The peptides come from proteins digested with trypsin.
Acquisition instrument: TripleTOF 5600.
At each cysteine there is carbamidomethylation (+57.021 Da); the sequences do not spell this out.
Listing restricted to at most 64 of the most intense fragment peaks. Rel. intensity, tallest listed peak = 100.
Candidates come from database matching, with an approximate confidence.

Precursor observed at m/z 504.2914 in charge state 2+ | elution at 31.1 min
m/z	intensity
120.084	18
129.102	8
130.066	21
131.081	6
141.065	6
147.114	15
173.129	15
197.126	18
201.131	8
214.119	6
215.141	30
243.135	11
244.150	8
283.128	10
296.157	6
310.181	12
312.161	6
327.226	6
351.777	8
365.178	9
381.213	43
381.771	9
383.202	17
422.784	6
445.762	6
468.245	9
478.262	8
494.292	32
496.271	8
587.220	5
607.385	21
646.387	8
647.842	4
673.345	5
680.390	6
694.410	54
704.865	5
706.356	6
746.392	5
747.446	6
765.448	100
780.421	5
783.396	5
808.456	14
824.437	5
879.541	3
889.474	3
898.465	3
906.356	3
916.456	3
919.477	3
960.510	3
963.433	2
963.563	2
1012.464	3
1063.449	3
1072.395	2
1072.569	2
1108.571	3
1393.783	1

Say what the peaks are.
y1-H2O 129.102
y1 147.114
a2 215.141
b2 243.135
b3-H2O 296.157
y2 310.181
y3 381.213
y4 494.292
b5-H2O 496.271
y5 607.385
b7-H2O 680.390
y6 694.410
y7-H2O 747.446
y7 765.448

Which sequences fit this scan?
ELASLIAYK
P(correct): 0.99
Not ruled out: none close

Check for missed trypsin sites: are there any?
The peptide contains none.

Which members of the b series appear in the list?
b2.